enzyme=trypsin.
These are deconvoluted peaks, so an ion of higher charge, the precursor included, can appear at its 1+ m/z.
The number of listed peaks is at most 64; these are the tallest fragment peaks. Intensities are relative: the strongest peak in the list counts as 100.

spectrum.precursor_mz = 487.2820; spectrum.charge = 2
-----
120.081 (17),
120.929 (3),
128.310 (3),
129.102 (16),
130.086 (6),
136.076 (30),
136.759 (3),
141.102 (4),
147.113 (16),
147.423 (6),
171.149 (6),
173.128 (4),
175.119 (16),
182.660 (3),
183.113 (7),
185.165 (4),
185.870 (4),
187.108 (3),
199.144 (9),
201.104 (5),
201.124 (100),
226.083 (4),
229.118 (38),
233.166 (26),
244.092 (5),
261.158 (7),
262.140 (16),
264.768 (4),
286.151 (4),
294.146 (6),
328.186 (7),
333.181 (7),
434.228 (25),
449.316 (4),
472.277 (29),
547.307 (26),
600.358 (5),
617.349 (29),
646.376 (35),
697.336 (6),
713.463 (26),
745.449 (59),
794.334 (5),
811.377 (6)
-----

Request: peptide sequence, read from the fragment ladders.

A neutral mass of 972.549 Da follows from the precursor at m/z 487.2820 with charge 2+.

The y-ion series, read from the C-terminus, with a start of 19.018 (water plus a proton):
y1 147.113: +128.095 = K
y2 262.140: +115.027 = D
y3 333.181: +71.041 = A
y4 434.228: +101.047 = T
y5 547.307: +113.079 = L/I
y6 646.376: +99.069 = V
y7 745.449: +99.073 = V
Gap between the last y ion and the whole peptide (MH+): 228.11 = a gap that fits D + L/I, or E + V, or M + P (order open)

Series: b; read from: N-terminus; start: a proton (1.007):
b2 229.118: +228.111 = a gap that fits D + L/I, or E + V, or M + P (order open)
b3 328.186: +99.068 = V

Combined: <228.111>VVLTADK. These steps give only the mass of each gap. Leu and Ile weigh the same, so both are written L.

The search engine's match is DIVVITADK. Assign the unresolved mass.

- DI: calculated 228.111, observed 228.111
Peptide mass: 972.549 Da (calculated).

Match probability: 0.99
Labelled peaks: y_1+ +K 147.113, y_2+ +D 262.140, y_3+ +A 333.181, y_4+ +T 434.228, y_5+ +I 547.307, y_6+ +V 646.376, y_7+ +V 745.449, b_2+ +DI 229.118, b_3+ +V 328.186, y_1-H2O+ 129.102, y_1-NH3+ 130.086, a_2+ 201.124, int. VV-CO 171.149, int. VV 199.144